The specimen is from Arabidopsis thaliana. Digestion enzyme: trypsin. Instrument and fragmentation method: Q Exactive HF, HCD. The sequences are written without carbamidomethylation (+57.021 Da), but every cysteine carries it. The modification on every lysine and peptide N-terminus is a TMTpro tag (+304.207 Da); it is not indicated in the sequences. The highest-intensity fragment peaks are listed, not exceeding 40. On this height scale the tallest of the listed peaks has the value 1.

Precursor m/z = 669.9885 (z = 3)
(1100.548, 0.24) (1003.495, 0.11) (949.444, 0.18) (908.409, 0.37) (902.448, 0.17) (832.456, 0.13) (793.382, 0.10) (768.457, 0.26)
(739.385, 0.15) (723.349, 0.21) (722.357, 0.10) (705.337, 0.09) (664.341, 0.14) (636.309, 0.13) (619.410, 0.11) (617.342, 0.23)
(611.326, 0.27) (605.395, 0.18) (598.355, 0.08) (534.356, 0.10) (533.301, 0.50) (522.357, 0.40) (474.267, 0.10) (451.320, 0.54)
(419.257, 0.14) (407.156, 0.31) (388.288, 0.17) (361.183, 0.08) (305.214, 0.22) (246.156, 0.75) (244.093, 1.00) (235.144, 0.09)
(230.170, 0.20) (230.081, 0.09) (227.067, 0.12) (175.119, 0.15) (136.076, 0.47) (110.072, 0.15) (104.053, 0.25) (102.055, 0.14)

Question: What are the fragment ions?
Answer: 246.156 (y2) | 533.301 (b2) | 136.076 (imm(Y)) | 908.409 (b5) | 611.326 (y5) | 104.053 (imm(M)) | 1100.548 (y9) | 305.214 (tag ion) | 902.448 (y7) | 110.072 (imm(H)) | 739.385 (y6) | 175.119 (y1) | 102.055 (imm(E)) | 419.257 (b1) | 664.341 (b3) | 1003.495 (y8) | 793.382 (b4) | 474.267 (y4) | 722.357 (y6-NH3) | 361.183 (y3)

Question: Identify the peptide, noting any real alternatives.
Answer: {"NNMEDPTYQHIDAR": "almost certain"}

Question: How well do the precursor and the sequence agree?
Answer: Theoretical m/z = 669.9886, thus error = -0.2 ppm.

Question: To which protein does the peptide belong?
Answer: Thiosulfate/3-mercaptopyruvate sulfurtransferase 1, mitochondrial (STR1, O64530), residues 256 to 269 (shared; other genes: 2).